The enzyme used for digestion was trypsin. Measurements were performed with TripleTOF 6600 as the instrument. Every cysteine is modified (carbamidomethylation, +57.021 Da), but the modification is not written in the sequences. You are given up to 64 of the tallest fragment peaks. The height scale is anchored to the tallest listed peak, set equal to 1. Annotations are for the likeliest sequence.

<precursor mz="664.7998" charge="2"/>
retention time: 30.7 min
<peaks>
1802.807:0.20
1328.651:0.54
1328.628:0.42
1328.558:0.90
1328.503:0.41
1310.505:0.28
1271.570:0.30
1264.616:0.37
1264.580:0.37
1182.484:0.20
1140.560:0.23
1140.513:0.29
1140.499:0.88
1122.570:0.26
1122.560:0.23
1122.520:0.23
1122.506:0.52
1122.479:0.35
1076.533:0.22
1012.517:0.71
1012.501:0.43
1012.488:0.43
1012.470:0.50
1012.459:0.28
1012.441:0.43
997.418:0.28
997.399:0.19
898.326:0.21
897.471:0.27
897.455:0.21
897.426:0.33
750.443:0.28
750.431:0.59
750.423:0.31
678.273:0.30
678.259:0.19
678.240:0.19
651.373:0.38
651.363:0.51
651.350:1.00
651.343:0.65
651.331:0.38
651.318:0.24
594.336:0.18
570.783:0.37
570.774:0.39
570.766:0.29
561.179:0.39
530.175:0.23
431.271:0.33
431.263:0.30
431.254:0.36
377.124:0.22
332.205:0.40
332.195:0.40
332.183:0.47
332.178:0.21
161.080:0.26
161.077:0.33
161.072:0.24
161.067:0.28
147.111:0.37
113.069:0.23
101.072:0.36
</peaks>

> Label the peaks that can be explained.
imm(Q) (101.072); y1 (147.111); a2 (161.072); y3 (332.195); y4 (431.263); b5-H2O (561.179); y10++ (570.774); y5 (594.336); y6 (651.343); b6 (678.259); y7 (750.423); y8 (897.455); b8 (898.326); b9 (997.418); y9 (1012.470); y10-CH4SO (1076.533); y10-H2O (1122.520); y10 (1140.513); b11 (1182.484); y11 (1271.570)

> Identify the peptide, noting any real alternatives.
GMQDM(ox)VGYVGQK, probability 0.99

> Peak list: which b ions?
b6, b8, b9 and b11.